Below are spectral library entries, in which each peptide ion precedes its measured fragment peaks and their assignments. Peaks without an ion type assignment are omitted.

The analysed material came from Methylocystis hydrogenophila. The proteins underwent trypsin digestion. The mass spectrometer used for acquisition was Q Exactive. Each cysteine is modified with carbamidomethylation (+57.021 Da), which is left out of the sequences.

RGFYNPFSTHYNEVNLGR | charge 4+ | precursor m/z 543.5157
<pre>
175.119[81] y(1)
200.139[59] internal-NL-CO
228.134[442] internal-NL
232.140[130] y(2)
326.146[93] internal-STH
333.204[185] a(3)
345.225[128] y(3)
361.198[465] b(3)
442.241[87] y(4)-NH3
459.267[538] y(4)
496.267[245] a(4)
511.920[126] y(13)³⁺
524.261[550] b(4)
551.275[277] y(9)²⁺
558.336[193] y(5)
570.265[60] internal-PFSTH
593.283[258] y(10)-NH3²⁺
601.800[72] y(10)²⁺
610.310[135] a(5)
621.278[71] b(5)-NH3
636.806[75] y(11)-NH3²⁺
638.304[999] b(5)
645.315[262] y(11)²⁺
687.380[129] y(6)
710.337[78] y(12)-NH3²⁺
718.849[256] y(12)²⁺
742.840[68] b(12)²⁺
767.375[337] y(13)²⁺
798.845[59] b(13)-NH3²⁺
799.350[66] b(13)-NH3²⁺ M+1
801.420[347] y(7)
807.359[122] b(13)²⁺
964.484[397] y(8)
1101.545[95] y(9)
</pre>
How sure: confident

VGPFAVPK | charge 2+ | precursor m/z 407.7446
<pre>
70.066[425] imm(P)
72.082[999] imm(V)
84.081[59] imm(K-NH3)
120.081[90] imm(F)
127.087[71] internal-GP-CO
129.102[162] a(2)
130.086[12] y(1)-NH3
147.113[78] y(1)
155.082[69] internal-GP
157.097[129] b(2)
217.134[93] internal-PF-CO
226.155[49] a(3)
244.166[397] y(2)
245.129[66] internal-PF
281.173[12] y(5)²⁺
302.149[24] internal-GPF
316.165[107] internal-PFA
329.700[761] y(6)²⁺
343.235[45] y(3)
358.211[96] y(7)²⁺
373.186[72] internal-GPFA
414.272[111] y(4)
415.232[94] internal-PFAV
444.261[87] a(5)
472.256[125] b(5)
512.289[20] internal-PFAVP
561.341[171] y(5)
658.394[88] y(6)
715.415[137] y(7)
</pre>
How sure: confident

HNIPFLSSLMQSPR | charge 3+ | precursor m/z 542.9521
<pre>
120.081[422] imm(F)
173.128[132] internal-LS-CO
175.119[154] y(1)
201.123[87] internal-LS
231.627[100] b(4)²⁺
252.109[251] b(2)
255.145[130] y(2)-NH3
272.172[124] y(2)
347.183[206] b(3)-H2O
359.204[279] y(3)
361.703[102] b(6)²⁺
365.193[637] b(3)
396.215[81] b(7)-H2O²⁺
462.246[110] b(4)
470.237[91] y(4)-NH3
487.262[574] y(4)
609.315[901] b(5)
618.303[999] y(5)
722.396[187] b(6)
731.387[316] y(6)
791.417[126] b(7)-H2O
818.419[322] y(7)
878.452[211] b(8)-H2O
896.464[107] b(8)
905.451[456] y(8)
</pre>
How sure: confident